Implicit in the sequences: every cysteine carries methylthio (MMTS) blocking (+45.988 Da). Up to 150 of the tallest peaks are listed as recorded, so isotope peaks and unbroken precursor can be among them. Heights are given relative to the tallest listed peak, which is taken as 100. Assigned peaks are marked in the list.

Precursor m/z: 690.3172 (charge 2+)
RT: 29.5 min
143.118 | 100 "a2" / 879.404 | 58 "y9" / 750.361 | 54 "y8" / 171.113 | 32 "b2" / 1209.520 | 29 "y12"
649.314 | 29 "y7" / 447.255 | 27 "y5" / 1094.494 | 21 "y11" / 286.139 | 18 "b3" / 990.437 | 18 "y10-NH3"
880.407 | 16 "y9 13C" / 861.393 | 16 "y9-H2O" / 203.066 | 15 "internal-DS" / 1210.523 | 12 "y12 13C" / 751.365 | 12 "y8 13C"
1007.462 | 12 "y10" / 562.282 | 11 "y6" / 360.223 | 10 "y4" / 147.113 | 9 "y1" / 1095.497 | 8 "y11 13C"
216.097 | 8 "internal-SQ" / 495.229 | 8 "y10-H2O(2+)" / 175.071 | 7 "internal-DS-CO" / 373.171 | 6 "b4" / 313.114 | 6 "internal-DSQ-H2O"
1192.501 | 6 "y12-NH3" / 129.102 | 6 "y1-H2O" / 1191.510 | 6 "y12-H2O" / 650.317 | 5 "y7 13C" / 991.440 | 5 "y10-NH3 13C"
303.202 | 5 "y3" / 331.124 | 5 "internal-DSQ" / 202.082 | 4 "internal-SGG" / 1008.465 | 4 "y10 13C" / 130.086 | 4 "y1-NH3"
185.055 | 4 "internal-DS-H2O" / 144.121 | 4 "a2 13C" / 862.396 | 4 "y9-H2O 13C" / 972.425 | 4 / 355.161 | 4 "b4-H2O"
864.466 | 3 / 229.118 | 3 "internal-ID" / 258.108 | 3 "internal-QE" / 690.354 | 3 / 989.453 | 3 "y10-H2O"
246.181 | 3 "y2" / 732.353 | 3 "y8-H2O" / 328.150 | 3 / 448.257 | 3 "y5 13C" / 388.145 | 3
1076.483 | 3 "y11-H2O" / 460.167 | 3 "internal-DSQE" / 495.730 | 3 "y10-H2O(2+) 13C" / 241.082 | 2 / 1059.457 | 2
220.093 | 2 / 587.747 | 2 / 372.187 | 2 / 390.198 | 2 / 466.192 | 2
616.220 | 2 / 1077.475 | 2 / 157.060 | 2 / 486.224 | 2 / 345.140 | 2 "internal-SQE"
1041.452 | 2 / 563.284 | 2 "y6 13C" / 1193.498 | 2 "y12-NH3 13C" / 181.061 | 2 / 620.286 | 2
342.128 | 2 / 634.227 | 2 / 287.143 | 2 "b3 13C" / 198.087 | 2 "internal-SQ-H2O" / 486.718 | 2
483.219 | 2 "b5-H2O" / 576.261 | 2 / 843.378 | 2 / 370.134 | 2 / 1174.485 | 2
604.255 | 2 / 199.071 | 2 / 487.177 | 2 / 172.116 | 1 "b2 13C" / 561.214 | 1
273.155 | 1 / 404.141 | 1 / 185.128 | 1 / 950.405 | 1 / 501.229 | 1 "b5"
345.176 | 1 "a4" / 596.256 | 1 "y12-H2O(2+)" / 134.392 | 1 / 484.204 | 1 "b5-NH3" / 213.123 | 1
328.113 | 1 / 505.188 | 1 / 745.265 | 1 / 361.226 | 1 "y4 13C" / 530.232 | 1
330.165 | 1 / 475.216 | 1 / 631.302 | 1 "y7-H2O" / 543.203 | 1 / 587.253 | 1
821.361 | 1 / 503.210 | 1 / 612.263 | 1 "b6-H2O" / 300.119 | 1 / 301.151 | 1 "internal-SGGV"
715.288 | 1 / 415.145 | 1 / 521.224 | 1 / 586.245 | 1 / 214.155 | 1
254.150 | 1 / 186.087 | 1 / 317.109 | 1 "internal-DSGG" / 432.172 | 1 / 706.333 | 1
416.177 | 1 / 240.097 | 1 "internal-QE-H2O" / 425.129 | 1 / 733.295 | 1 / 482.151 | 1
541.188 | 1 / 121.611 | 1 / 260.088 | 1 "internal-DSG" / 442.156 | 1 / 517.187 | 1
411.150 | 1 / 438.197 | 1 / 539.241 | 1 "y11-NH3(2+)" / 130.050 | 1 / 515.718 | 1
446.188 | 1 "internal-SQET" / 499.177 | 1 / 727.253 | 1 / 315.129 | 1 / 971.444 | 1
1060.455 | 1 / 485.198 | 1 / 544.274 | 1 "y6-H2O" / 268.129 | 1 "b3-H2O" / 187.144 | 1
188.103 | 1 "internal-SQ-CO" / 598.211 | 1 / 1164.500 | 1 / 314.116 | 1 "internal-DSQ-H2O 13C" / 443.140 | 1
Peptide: GIDSQETSDSGGVK - 99%
Modified residues: none | Molecular formula: C54H90N16O26 | Theoretical neutral mass: 1378.6212 Da | Explained intensity: 85% | Backbone bonds with an ion: 12 of 13 | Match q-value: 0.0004 | Protein match: Uncharacterized protein (AXG93_163s1270, A0A176VCA7) | Protein's organism: Marchantia polymorpha | Precursor neutral mass: 1378.620 Da | Order taken from the database: G1-I2

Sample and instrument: The material is from Marchantia polymorpha. Proteolysis: trypsin. Instrument: Orbitrap Exploris 480; fragmentation: HCD.